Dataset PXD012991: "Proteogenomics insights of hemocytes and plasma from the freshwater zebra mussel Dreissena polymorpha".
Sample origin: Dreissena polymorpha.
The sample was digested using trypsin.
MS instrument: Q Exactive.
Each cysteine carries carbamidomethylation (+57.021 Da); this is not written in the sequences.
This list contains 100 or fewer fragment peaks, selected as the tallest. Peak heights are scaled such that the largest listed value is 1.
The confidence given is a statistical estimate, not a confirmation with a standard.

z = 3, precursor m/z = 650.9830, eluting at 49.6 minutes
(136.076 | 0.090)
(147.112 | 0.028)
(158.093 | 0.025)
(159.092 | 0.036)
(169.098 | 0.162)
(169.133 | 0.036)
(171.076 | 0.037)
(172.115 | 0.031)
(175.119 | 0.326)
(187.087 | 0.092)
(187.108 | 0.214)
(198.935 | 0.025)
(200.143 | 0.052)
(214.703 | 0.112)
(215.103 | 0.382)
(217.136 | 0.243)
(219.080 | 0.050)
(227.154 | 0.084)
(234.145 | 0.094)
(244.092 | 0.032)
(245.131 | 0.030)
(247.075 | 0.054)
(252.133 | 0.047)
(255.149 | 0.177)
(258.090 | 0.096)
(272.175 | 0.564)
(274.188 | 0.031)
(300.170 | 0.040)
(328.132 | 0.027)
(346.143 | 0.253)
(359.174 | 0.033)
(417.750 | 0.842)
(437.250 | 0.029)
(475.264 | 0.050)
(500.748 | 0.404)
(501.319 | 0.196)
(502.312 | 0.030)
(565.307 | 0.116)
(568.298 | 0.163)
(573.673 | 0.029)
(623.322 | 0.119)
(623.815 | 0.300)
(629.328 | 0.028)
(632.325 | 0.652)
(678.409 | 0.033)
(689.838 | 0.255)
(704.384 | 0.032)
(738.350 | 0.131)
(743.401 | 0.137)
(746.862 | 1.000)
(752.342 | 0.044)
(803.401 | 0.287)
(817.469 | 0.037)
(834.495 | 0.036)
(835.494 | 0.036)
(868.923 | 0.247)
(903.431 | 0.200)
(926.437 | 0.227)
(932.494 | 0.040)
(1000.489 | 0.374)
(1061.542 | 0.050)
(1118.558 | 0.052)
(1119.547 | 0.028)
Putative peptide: VDMINDQGEDIRGAYVR (0.99)
Modified residues: none
Formula: C81H131N25O29S
Calculated monoisotopic mass: 1949.9265 Da
Intensity explained: 67%
Observed mass: 1949.927 Da
Residues whose order the peaks leave open: G8-E9, I11-R12, G13-A14
Assignments:
136.076 Imm-Y
158.093 y1-NH3
175.119 y1
187.108 a2
215.103 b2
217.136 int. MI-CO
219.080 int. DM-CO
244.092 int. DQ
245.131 int. MI
247.075 int. DM
274.188 y2
328.132 b3-H2O
346.143 b3
359.174 int. MIN
417.750 y7++
437.250 y3
475.264 y8++
565.307 y5
568.298 y10++
623.322 y11-H2O++
623.815 y11-NH3++
632.325 y11++
689.838 y12++
704.384 y6-NH3
738.350 y13-NH3++
746.862 y13++
803.401 y14++
817.469 y7-NH3
834.495 y7
835.494 y7 M+1
868.923 y15++
926.437 y16++
932.494 y8-NH3
1061.542 y9-NH3
1118.558 y10-NH3